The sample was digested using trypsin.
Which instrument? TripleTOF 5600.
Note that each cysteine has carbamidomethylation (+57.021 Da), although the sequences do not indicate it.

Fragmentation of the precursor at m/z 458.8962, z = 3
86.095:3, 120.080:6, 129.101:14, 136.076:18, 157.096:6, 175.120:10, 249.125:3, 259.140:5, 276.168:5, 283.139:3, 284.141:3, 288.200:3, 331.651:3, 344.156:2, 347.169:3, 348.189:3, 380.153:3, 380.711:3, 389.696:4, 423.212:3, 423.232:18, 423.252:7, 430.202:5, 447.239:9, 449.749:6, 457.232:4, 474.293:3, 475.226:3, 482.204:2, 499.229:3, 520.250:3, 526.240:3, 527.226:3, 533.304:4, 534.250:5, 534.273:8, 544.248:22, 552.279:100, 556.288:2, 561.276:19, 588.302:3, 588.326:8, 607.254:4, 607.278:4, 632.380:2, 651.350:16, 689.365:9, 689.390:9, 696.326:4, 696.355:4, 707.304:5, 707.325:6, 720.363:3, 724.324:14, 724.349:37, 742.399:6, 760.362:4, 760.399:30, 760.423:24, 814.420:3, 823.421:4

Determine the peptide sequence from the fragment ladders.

A neutral mass of 1373.667 Da follows from the precursor at m/z 458.8962 with charge 3+.

From the C-terminus, the y series, with water plus one proton (19.018) as its origin:
y1 175.120: +156.102 = R
y2 276.168: +101.048 = T
y3 423.232: +147.064 = F
y4 552.279: +129.047 = E
y5 651.350: +99.071 = V
y6 814.420: +163.070 = Y
MH+ minus the last y ion: 560.25 = an open gap

b series, reading in from the N-terminus, initial value a proton (1.007):
b? 447.239: +446.232 = an open gap
b? 561.276: +114.037 = N
b? 724.349: +163.073 = Y
b? 823.421: +99.072 = V

These steps get as far as [gap 446.232]NYVEFTR, leaving the gaps open.

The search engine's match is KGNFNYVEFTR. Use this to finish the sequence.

KGNF weighs 446.228, for the gap of 446.232.
Whole peptide: calculated 1373.673 Da, measured 1373.667.

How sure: 0.99
Annotated peaks:
120.080 imm F
136.076 imm Y
175.120 y1
249.125 internal-FT
259.140 y2-NH3
276.168 y2
283.139 b3-NH3
423.232 y3
430.202 b4-NH3
447.239 b4
534.273 y4-H2O
544.248 b5-NH3
552.279 y4
561.276 b5
651.350 y5
696.355 a6
707.325 b6-NH3
724.349 b6
814.420 y6
823.421 b7